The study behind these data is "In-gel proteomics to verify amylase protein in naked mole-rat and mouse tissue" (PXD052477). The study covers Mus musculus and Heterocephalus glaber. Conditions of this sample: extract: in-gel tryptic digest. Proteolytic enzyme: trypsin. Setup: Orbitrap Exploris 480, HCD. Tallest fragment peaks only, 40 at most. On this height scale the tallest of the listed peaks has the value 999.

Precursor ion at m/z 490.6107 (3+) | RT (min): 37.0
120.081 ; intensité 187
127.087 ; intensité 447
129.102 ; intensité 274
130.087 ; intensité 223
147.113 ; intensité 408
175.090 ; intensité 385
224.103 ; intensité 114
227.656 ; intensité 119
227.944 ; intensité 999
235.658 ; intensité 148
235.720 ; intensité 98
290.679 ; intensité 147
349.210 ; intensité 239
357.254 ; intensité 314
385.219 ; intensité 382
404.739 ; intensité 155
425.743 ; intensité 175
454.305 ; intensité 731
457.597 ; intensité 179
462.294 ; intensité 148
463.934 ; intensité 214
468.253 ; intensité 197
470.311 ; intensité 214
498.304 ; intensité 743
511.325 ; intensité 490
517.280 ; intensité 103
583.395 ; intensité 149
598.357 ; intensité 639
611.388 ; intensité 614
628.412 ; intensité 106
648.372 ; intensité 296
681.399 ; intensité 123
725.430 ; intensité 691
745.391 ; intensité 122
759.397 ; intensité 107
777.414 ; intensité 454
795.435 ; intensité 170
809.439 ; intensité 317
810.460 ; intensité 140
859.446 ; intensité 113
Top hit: LRDILNM(ox)SGPPLK - very high
Molecular formula: C64H112N18O19S; Monoisotopic mass: 1468.8072 Da; Mass error: +2.1 ppm; Precursor neutral mass: 1468.810 Da
Ion assignments:
120.081 ; intensité 187 "n/a"
127.087 ; intensité 447 "b2-17^2"
129.102 ; intensité 274 "y1-18"
130.087 ; intensité 223 "y1-17"
147.113 ; intensité 408 "y1"
175.090 ; intensité 385 "n/a"
224.103 ; intensité 114 "n/a"
227.656 ; intensité 119 "y4^2"
227.944 ; intensité 999 "n/a"
235.658 ; intensité 148 "n/a"
235.720 ; intensité 98 "n/a"
290.679 ; intensité 147 "y6-18^2"
349.210 ; intensité 239 "n/a"
357.254 ; intensité 314 "y3"
385.219 ; intensité 382 "b3"
404.739 ; intensité 155 "n/a"
425.743 ; intensité 175 "n/a"
454.305 ; intensité 731 "y4"
457.597 ; intensité 179 "n/a"
462.294 ; intensité 148 "n/a"
463.934 ; intensité 214 "n/a"
468.253 ; intensité 197 "n/a"
470.311 ; intensité 214 "a4"
498.304 ; intensité 743 "b4"
511.325 ; intensité 490 "y5"
517.280 ; intensité 103 "n/a"
583.395 ; intensité 149 "a5"
598.357 ; intensité 639 "y6"
611.388 ; intensité 614 "b5"
628.412 ; intensité 106 "n/a"
648.372 ; intensité 296 "n/a"
681.399 ; intensité 123 "y7-64"
725.430 ; intensité 691 "b6"
745.391 ; intensité 122 "y7"
759.397 ; intensité 107 "n/a"
777.414 ; intensité 454 "n/a"
795.435 ; intensité 170 "y8-64"
809.439 ; intensité 317 "n/a"
810.460 ; intensité 140 "n/a"
859.446 ; intensité 113 "y8"